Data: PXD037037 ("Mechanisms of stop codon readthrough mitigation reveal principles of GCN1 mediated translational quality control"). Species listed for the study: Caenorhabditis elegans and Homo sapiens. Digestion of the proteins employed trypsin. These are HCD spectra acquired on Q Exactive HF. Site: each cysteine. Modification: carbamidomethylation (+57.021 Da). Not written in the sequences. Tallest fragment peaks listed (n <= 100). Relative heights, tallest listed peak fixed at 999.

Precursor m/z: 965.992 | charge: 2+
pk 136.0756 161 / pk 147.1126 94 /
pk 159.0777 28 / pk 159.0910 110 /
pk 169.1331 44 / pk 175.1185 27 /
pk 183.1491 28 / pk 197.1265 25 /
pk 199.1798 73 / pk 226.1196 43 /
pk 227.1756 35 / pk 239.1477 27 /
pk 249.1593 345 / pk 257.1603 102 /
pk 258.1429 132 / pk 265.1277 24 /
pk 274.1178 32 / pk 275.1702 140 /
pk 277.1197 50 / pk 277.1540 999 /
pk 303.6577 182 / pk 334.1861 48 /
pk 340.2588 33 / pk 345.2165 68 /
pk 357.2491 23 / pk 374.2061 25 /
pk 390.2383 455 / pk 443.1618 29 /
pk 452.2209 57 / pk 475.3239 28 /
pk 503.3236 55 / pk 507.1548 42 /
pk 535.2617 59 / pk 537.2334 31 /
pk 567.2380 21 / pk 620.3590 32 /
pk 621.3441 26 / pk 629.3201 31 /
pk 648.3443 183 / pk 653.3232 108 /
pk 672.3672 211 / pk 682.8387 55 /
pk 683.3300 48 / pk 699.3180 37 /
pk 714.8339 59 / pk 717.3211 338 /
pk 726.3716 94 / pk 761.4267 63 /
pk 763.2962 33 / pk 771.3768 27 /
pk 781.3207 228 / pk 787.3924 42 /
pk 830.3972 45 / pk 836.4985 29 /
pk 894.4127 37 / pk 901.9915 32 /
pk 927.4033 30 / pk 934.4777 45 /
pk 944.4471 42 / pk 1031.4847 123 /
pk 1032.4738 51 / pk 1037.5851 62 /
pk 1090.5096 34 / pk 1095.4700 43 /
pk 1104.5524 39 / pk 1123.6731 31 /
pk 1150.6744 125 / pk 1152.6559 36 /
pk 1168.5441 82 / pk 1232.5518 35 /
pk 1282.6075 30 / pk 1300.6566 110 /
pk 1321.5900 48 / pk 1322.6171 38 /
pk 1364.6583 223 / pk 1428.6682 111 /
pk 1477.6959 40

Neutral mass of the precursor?
M = (m/z − 1.00728) × 2 = 1929.969 Da.

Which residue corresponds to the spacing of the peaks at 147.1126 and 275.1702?
Gap: 128.0576 | Match: glutamine (Q) | Residue mass: 128.0586

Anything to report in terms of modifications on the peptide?
Yes. On the peptide: oxidation on M12 and oxidation on M13.

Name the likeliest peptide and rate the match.
YLILPVHSNIPM(ox)M(ox)DQK - 99%

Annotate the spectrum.
147.1126 is y1, 275.1702 is y2, 537.2334 is y4, 781.3207 is y6, 894.4127 is y7, 1095.4700 is y9, 1232.5518 is y10, 1428.6682 is y12, 714.8339 is y12²⁺, 771.3768 is y13²⁺, 277.1540 is b2, 390.2383 is b3, 503.3236 is b4, 836.4985 is b7, 1037.5851 is b9, 1150.6744 is b10, 257.1603 is y2-H2O, 258.1429 is y2-NH3, 717.3211 is y6-CH4SO, 763.2962 is y6-H2O, 944.4471 is y8-CH4SO, 1031.4847 is y9-CH4SO, 1168.5441 is y10-CH4SO, 1364.6583 is y12-CH4SO, 682.8387 is y12-CH4SO²⁺, 249.1593 is a2, 475.3239 is a4, 169.1331 is int(PV-CO), 197.1265 is int(PV), 199.1798 is int(LI-CO), 227.1756 is int(LI), 334.1861 is int(PVH), 340.2588 is int(LIL), 507.1548 is int(PM(ox)M(ox)D), 535.2617 is int(PVHSN), 648.3443 is int(PVHSNI), 136.0756 is Y immonium

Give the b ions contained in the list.
b2, b3, b4, b7, b9 and b10.

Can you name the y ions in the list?
y1, y2, y4, y6, y7, y9, y10, y12 and y13.

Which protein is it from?
ATP-dependent RNA helicase DHX30 (DHX30, Q7L2E3, Homo sapiens), residues 699 to 714.

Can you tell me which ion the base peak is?
Identity of m/z 277.1540: b2 - the first 2 residues (YL), charge 1+.